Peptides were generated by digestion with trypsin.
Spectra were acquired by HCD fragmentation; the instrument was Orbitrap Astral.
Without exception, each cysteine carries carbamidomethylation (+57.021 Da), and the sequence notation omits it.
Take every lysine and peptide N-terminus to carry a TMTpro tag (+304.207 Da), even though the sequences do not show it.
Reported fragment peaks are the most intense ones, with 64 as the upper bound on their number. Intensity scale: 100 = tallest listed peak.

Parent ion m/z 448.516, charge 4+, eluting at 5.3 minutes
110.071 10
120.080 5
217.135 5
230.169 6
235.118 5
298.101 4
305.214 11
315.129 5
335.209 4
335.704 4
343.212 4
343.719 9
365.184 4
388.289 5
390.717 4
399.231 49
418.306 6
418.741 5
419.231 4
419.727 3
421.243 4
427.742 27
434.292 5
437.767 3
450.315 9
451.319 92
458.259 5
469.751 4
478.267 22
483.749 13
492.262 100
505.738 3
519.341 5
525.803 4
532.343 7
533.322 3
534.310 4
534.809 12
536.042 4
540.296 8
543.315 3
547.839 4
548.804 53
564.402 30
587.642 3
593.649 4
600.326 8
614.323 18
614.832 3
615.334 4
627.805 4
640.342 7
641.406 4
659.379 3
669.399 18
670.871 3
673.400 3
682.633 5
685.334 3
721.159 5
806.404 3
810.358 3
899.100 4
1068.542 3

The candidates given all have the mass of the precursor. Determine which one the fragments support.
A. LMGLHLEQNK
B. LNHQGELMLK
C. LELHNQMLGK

Choose B, LNHQGELMLK. The b and y ion matches total 3 for A, 12 for B and 3 for C.

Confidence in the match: secure, 99%
Fragment assignments:
| m/z | ion |
|---|---|
| 110.071 | Imm-H |
| 305.214 | tag ion |
| 315.129 | int. QGE |
| 335.209 | b3(2+) |
| 390.717 | b4-NH3(2+) |
| 399.231 | b4(2+) |
| 418.306 | b1 |
| 418.741 | b5-H2O(2+) |
| 419.231 | b5-NH3(2+) |
| 427.742 | b5(2+) |
| 434.292 | y1-NH3 |
| 451.319 | y1 |
| 483.749 | b6-NH3(2+) |
| 492.262 | b6(2+) |
| 532.343 | b2 |
| 540.296 | b7-NH3(2+) |
| 548.804 | b7(2+) |
| 564.402 | y2 |
| 614.323 | b8(2+) |
| 641.406 | a3 |
| 669.399 | b3 |
| 670.871 | b9(2+) |